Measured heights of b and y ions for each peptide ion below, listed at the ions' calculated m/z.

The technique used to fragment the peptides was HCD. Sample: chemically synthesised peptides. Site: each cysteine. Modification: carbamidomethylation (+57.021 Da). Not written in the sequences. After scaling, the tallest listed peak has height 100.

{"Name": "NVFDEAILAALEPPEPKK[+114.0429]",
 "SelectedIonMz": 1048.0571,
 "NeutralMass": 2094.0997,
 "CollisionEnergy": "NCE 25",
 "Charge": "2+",
 "peakList": [[1490.858,4,"y13"],[1419.821,8,"y12"],[1306.737,27,"y11"],[1286.663,21,"b12"],[1193.652,29,"y10"],[1157.620,12,"b11"],[1122.615,26,"y9"],[1051.578,17,"y8"],[1044.536,23,"b10"],[991.036,4,"y17²⁺"],[973.499,19,"b9"],[941.501,8,"y16²⁺"],[938.494,15,"y7"],[902.462,20,"b8"],[810.454,15,"y14²⁺"],[809.452,100,"y6"],[789.378,19,"b7"],[712.399,2,"y5"],[676.294,14,"b6"],[605.257,4,"b5"],[486.303,18,"y3"],[361.187,2,"b3"],[261.156,3,"y1"],[214.119,3,"b2"]]}

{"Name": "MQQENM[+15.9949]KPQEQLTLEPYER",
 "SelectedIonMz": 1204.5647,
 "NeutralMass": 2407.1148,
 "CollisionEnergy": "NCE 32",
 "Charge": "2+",
 "peakList": [[1715.809,3,"b14"],[1630.844,9,"y13"],[1502.749,100,"y12"],[1405.696,4,"y11"],[1277.637,8,"y10"],[1148.595,9,"y9"],[1075.015,3,"y17²⁺"],[1020.536,12,"y8"],[946.465,4,"y15²⁺"],[907.452,19,"y7"],[906.381,6,"b7"],[815.925,6,"y13²⁺"],[806.404,10,"y6"],[778.286,5,"b6"],[693.320,25,"y5"],[631.250,8,"b5"],[564.278,74,"y4"],[517.208,6,"b4"],[388.165,10,"b3"],[304.162,3,"y2"],[260.106,12,"b2"],[175.119,13,"y1"]]}

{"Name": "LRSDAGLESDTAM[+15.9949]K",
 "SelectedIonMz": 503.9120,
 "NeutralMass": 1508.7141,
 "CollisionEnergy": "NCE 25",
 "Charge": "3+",
 "peakList": [[842.437,13,"b8"],[797.335,38,"y7"],[713.394,58,"b7"],[668.292,62,"y6"],[600.310,100,"b6"],[581.260,16,"y5"],[573.275,2,"b11²⁺"],[543.289,8,"b5"],[472.251,5,"b4"],[466.233,16,"y4"],[465.238,3,"b9²⁺"],[455.713,2,"y8²⁺"],[421.722,7,"b8²⁺"],[399.171,2,"y7²⁺"],[365.185,8,"y3"],[357.201,10,"b7²⁺"],[334.650,6,"y6²⁺"],[300.659,4,"b6²⁺"],[294.148,6,"y2"],[147.113,3,"y1"]]}

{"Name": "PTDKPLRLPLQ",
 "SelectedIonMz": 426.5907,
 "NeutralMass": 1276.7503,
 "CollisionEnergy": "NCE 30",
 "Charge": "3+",
 "peakList": [[921.552,10,"b8"],[836.535,28,"y7"],[808.468,3,"b7"],[739.482,4,"y6"],[652.366,1,"b6"],[626.398,7,"y5"],[590.856,13,"y10²⁺"],[566.348,65,"b10²⁺"],[540.332,2,"y9²⁺"],[509.806,55,"b9²⁺"],[482.819,4,"y8²⁺"],[470.297,3,"y4"],[461.279,51,"b8²⁺"],[442.230,11,"b4"],[418.771,3,"y7²⁺"],[404.737,32,"b7²⁺"],[357.213,6,"y3"],[314.135,17,"b3"],[270.145,2,"b5²⁺"],[260.160,7,"y2"],[199.108,16,"b2"],[147.076,100,"y1"]]}